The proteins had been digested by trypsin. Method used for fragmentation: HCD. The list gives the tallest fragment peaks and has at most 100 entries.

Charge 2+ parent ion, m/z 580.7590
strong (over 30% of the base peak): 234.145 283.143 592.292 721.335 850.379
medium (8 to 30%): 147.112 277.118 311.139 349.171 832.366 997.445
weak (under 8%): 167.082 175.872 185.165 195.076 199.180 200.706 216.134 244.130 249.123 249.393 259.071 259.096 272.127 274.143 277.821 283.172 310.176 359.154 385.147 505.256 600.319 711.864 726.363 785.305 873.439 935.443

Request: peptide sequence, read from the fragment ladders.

From precursor m/z 580.7590 and charge 2+, the neutral mass comes to 1159.503 Da.

y-ion ladder, read starting at the C-terminus, from H2O plus a proton (19.018):
y1 147.112: +128.094 = K
y2 234.145: +87.033 = S
y3 349.171: +115.026 = D
y(n) 505.256: +156.085 = perhaps R, or G + V (order unknown)
y(n) 592.292: +87.036 = S
y(n) 721.335: +129.043 = E
y(n) 850.379: +129.044 = E
y(n) 997.445: +147.066 = F
Remainder from the last y ion to MH+: 163.07 = Y

Putting the steps together: YFEES{156.085}DSK. This is not a full sequence.

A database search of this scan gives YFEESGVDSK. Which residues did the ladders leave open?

156.085: GV, 156.090 by calculation
Total: 1159.503 Da calculated, 1159.503 Da from the precursor.

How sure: secure, 99%
Fragment ions: 147.11 [y1], 216.13 [y2-H2O], 234.15 [y2], 244.13 [y5-H2O++], 249.12 [int(FE-CO)], 277.12 [int(FE)], 283.14 [a2], 311.14 [b2], 349.17 [y3], 359.15 [int(SGVD)], 505.26 [y5], 592.29 [y6], 721.34 [y7], 832.37 [y8-H2O], 850.38 [y8], 997.45 [y9]